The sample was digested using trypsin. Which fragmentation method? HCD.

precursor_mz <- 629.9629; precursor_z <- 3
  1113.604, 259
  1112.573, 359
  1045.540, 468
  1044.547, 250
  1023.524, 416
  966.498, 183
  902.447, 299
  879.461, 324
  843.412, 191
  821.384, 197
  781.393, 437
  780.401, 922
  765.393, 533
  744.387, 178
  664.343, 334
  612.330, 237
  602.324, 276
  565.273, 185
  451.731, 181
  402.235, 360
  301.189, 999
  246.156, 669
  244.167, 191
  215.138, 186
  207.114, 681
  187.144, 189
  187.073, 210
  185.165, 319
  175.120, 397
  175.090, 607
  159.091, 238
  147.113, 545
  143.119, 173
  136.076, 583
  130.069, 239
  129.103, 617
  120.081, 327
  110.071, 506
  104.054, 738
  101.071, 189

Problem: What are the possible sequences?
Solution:
1) MADQENSPLHTVGFDAR (near certain, 99%)

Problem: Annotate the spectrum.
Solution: immonium M = 104.054, y(2) = 246.156, a(2) = 175.090, y(7) = 765.393, immonium H = 110.071, y(1) = 175.120, y(10) = 1112.573, y(6) = 664.343, immonium F = 120.081, y(8) = 902.447, y(15)²⁺ = 843.412, immonium Q = 101.071, y(5) = 565.273, y(8)²⁺ = 451.731